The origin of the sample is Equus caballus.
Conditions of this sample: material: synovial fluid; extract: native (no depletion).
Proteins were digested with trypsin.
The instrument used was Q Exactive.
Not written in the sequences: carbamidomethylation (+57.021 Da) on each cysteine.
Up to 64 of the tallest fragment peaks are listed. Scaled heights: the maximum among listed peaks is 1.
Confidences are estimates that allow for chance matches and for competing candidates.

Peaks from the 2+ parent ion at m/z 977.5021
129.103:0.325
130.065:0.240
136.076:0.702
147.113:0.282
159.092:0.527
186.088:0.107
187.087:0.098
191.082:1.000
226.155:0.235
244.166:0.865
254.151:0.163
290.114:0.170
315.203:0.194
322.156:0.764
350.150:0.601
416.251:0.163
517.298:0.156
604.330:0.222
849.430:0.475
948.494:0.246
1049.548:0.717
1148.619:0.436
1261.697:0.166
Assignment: YWGQGTLVTVSSASTTAPK (confidence 0.99)
Formula: C87H136N22O29; Backbone bonds with an ion: 12 of 18; Protein: Immunoglobulin heavy constant mu (IGHM, A0A5F5PLA4); Position in protein: 119-137; Organism: Equus caballus; Precursor neutral mass: 1952.990 Da; Peptide ends: one end was not made by the enzyme; Order taken from the database: Y1-W2, G3-T6, S11-A13
What each peak is: 129.103 y1-H2O+, 136.076 imm. Y, 147.113 y1+, 159.092 imm. W, 186.088 internal GQ, 226.155 y2-H2O+, 244.166 y2+, 315.203 y3+, 322.156 a2+, 350.150 b2+, 416.251 y4+, 517.298 y5+, 604.330 y6+, 849.430 y9+, 948.494 y10+, 1049.548 y11+, 1148.619 y12+, 1261.697 y13+